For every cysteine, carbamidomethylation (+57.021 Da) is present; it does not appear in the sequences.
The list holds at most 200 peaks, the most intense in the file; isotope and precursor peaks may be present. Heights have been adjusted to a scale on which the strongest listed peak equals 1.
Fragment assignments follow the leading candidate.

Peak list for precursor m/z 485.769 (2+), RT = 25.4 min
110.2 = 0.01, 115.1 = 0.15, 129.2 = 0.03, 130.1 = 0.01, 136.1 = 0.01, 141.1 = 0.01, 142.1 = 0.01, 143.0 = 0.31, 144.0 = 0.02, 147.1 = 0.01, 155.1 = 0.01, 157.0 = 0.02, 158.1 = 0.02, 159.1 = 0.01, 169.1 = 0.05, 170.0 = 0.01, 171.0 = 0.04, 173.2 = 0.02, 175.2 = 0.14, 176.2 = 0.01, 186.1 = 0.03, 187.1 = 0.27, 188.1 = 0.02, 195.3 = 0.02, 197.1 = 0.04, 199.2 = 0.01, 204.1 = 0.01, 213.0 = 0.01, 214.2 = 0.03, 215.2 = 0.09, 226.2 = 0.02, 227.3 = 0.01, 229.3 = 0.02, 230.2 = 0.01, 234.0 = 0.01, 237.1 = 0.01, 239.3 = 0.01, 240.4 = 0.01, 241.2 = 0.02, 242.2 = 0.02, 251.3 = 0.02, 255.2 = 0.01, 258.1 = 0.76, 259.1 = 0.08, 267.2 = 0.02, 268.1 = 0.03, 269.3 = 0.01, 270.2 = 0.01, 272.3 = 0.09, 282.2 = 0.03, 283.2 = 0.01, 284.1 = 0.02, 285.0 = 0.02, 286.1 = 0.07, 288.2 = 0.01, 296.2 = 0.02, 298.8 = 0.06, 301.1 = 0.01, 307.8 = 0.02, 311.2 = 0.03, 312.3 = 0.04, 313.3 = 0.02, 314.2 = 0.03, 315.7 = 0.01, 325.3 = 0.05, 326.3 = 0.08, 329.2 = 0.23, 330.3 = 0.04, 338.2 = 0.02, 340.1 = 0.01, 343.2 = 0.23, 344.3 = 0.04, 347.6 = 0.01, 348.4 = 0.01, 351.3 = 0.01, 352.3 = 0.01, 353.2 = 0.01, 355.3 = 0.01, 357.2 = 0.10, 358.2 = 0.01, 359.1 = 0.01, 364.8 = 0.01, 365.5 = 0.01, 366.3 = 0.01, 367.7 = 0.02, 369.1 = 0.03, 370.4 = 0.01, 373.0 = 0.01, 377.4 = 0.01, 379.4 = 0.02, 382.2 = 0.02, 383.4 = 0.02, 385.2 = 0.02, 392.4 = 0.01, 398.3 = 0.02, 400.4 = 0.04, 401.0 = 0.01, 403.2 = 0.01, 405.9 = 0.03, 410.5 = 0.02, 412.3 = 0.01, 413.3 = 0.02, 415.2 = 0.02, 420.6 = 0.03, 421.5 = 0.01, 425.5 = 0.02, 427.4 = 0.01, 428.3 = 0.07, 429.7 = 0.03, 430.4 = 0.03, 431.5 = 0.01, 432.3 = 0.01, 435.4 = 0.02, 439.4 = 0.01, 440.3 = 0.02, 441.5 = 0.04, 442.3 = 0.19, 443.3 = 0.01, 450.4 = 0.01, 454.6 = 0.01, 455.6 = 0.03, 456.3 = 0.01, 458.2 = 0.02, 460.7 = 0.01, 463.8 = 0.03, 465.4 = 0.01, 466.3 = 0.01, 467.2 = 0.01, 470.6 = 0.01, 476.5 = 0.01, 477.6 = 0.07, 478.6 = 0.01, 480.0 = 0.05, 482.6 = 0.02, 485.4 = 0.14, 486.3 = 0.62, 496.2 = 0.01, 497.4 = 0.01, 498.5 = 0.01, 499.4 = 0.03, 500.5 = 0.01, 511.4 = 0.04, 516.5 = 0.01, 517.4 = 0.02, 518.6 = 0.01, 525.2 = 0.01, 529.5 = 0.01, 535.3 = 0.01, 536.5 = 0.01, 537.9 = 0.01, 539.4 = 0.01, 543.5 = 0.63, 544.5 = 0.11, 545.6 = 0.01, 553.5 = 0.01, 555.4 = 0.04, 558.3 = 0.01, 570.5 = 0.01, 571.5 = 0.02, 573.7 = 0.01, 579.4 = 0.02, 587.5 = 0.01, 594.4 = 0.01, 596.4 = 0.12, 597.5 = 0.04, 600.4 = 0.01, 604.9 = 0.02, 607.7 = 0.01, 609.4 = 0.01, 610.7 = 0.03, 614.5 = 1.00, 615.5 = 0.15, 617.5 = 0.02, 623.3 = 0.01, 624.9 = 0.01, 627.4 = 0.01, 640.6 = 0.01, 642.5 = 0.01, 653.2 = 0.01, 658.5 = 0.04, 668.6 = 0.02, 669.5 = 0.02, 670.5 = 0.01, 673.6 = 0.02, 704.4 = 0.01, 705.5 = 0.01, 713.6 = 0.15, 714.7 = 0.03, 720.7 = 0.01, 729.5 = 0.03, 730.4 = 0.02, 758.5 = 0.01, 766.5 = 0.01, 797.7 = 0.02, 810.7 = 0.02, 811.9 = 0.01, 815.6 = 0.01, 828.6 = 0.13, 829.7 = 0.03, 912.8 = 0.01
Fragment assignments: a2 115.1 | b2 143.0 | y1 175.2 | y2-NH3 229.3 | b3 258.1 | y5²⁺ 272.3 | y3-H2O 325.3 | y3-NH3 326.3 | a4 329.2 | y3 343.2 | b4 357.2 | b4 iso1 358.2 | b5 428.3 | y4 442.3 | y4 iso1 443.3 | b6-H2O 511.4 | y5 543.5 | y5 iso1 544.5 | y6-H2O 596.4 | y6 614.5 | y6 iso1 615.5 | y7 713.6 | y7 iso1 714.7 | y8 828.6 | y8 iso1 829.7
First choice: AADVATVPAR (prob. 99%)
Formula: C41H71N13O14
Share of listed intensity explained: 54%
Residues whose order the peaks leave open: P8-A9

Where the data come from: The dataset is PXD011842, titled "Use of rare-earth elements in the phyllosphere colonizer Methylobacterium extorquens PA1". The sample originates from Methylorubrum extorquens PA1. Sample conditions: strain: PA1; material: bacterial cells. Enzyme: trypsin. MS instrument: Orbitrap Fusion | fragmentation: HCD. MS2 resolution: low (0.5 m/z tolerance).